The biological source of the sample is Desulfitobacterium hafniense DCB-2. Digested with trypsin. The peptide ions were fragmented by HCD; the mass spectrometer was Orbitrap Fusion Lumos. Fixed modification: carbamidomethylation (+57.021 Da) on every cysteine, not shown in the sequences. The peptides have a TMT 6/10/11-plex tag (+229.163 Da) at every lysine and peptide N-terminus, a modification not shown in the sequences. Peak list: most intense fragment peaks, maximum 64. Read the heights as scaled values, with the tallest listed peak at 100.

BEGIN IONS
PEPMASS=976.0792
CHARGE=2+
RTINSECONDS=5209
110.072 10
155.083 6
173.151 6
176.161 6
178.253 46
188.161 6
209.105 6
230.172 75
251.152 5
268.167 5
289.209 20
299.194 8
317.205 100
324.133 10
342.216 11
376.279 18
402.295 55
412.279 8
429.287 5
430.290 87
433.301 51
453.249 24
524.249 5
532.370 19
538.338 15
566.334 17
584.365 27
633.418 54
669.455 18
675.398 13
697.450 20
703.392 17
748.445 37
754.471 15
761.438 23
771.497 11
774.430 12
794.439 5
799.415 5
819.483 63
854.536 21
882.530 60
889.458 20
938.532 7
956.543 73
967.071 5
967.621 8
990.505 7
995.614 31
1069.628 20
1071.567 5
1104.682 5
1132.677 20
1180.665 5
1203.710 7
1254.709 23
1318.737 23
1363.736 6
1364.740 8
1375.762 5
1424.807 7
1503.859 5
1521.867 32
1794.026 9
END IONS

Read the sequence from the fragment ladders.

Converting the precursor at m/z 976.0792 (2+) to neutral mass gives 1950.144 Da.

y ions, from the C-terminus, starting at water plus a proton (19.018):
y1 376.279: +357.261 = K(+229.16)
y2 433.301: +57.022 = G
y3 532.370: +99.069 = V
y4 633.418: +101.048 = T
y5 748.445: +115.027 = D
y6 819.483: +71.038 = A
y7 956.543: +137.060 = H
y8 1069.628: +113.085 = L/I
y10 1254.709: +185.081 = tentatively A + N, or G + Q, order unknown
y12 1424.807: +170.098 = tentatively A + V, or G + L/I, order unknown
y13 1521.867: +97.060 = P
Mass difference, last y ion to MH+: 429.28 = tentatively L/I + S, or T + V, after taking off the terminal +229.16, order unknown

b ions: N-terminus first, starting mass one proton (1.007):
b1 317.205: +316.198 = S with the terminal +229.16
b2 430.290: +113.085 = L/I
b4 584.365: +154.075 = tentatively G + P, order unknown
b5 697.450: +113.085 = L/I
b6 754.471: +57.021 = G
b7 882.530: +128.059 = Q
b8 995.614: +113.084 = L/I
b9 1132.677: +137.063 = H
b10 1203.710: +71.033 = A
b11 1318.737: +115.027 = D

Given the precursor mass, the b ion at 584.365 and the y ion at 1424.807 break bonds that are 57.01 apart: G

The matching peptide is SLPGLGQIHADTVGK; 1950.130 Da is its calculated mass. These steps cannot tell L from I.

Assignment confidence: confident, 99%
Ion assignments: 110.072 Imm-H, 155.083 int(PG), 209.105 int(HA), 230.172 tag ion, 251.152 int(IH), 268.167 int(LPG), 289.209 a1, 317.205 b1, 324.133 int(HAD), 376.279 y1, 402.295 a2, 412.279 b2-H2O, 430.290 b2, 433.301 y2, 453.249 int(PGLGQ), 532.370 y3, 566.334 int(PGLGQI), 584.365 b4, 633.418 y4, 669.455 a5, 675.398 y11-H2O^2, 697.450 b5, 748.445 y5, 754.471 b6, 761.438 y13^2, 819.483 y6, 854.536 a7, 882.530 b7, 938.532 y7-H2O, 956.543 y7, 967.071 precursor-H2O^2, 967.621 a8, 995.614 b8, 1069.628 y8, 1104.682 a9, 1132.677 b9, 1180.665 y9-NH3, 1203.710 b10, 1254.709 y10, 1318.737 b11, 1424.807 y12, 1503.859 y13-H2O, 1521.867 y13